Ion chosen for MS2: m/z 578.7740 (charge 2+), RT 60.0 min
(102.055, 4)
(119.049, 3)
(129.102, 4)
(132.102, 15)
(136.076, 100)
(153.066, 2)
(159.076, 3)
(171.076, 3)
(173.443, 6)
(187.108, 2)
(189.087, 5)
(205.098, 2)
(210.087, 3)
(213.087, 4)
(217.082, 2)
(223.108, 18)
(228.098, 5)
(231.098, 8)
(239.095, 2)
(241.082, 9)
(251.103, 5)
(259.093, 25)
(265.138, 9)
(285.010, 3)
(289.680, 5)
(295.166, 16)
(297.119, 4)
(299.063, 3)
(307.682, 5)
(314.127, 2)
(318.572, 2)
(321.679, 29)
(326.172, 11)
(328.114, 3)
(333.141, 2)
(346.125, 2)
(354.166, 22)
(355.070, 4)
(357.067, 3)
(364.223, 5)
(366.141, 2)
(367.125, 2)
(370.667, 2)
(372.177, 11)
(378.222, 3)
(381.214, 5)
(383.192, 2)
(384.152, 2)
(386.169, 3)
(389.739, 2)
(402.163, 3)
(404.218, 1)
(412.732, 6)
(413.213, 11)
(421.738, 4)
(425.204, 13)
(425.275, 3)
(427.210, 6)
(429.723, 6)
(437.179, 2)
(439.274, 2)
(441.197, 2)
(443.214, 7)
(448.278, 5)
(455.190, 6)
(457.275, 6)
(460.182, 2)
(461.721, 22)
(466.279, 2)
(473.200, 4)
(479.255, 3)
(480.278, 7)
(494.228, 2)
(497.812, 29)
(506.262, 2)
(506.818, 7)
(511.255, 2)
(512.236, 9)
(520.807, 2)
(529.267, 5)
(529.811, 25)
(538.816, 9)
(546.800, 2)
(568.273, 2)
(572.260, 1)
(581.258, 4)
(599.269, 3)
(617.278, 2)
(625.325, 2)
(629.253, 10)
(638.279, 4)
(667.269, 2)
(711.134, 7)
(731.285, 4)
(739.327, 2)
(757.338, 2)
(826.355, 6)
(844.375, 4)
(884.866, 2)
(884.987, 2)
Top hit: EEIASSGTSYL [very high]
Modified residues: none
Elemental formula: C49H77N11O21
Monoisotopic mass: 1155.5295 Da
Mass error: +3.4 ppm
Matched intensity: 38%
Bond coverage: 6 of 10
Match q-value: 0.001
From protein: Regulator of nonsense transcripts 1 (UPF1, Q92900)
Protein positions: 766-776
Neutral mass: 1155.533 Da
Fragment ions:
- a1, 102.055
- y1, 132.102
- immonium Y, 136.076
- a2, 231.098
- b2-H2O, 241.082
- b2, 259.093
- y2, 295.166
- SSGT internal, 333.141
- b3-H2O, 354.166
- b3, 372.177
- b4-H2O, 425.204
- b4, 443.214
- b5-H2O, 512.236
- b6-H2O, 599.269
- b6, 617.278
- b8-H2O, 757.338
- b9-H2O, 844.375

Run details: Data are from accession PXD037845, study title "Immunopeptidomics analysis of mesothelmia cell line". The sample comes from Homo sapiens. Which protease was used? None; the peptides were measured undigested. These spectra were measured on Orbitrap Fusion.